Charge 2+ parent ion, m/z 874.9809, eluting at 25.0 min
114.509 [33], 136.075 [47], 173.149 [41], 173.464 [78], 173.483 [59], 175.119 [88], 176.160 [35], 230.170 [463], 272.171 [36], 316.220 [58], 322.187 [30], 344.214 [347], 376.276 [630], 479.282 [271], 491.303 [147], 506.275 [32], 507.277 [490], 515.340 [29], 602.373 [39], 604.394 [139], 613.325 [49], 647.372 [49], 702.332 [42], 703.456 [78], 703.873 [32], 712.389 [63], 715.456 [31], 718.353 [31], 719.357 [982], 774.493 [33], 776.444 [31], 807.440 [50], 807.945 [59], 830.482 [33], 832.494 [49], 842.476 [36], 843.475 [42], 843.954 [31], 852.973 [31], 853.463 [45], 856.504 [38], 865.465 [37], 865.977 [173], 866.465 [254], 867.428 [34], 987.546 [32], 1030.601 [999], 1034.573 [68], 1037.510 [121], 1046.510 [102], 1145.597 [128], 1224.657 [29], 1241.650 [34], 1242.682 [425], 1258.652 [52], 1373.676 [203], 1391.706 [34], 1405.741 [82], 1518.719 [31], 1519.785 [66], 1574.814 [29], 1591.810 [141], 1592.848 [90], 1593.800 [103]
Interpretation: [+229.1629]-NYPDPTEVLDK[+229.1629]
ID confidence: very strong
Alternatives: none found
Mods: a TMT 6/10/11-plex tag on the N-terminus and a TMT 6/10/11-plex tag on K11; Formula: C73[13C]8H127N15[15N]2O25; Monoisotopic mass: 1747.9398 Da; Precursor error: +4.2 ppm; Share of listed intensity explained: 74%; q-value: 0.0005; Protein: isoleucine--tRNA ligase (CHLRE_16g651750v5, A8J9F3); Protein positions: 631-641
Peak labels: immonium Y at 136.075, cleaved tag at 230.170, a1 at 316.220, b1 at 344.214, y1 at 376.276, a2 at 479.282, y2 at 491.303, b2 at 507.277, y3 at 604.394, y9-NH3++ at 613.325, b4-NH3 at 702.332, y4 at 703.456, b4 at 719.357, y5 at 832.494, prec-H2O++ at 865.977, prec-NH3++ at 866.465, y7 at 1030.601, b7 at 1046.510, y9 at 1242.682, b9 at 1258.652, b10 at 1373.676, y10 at 1405.741

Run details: Origin (species): Chlamydomonas reinhardtii. Sample details: material: extracellular vesicles from culture medium. Digested with trypsin. MS/MS on Orbitrap Fusion, fragmentation by HCD.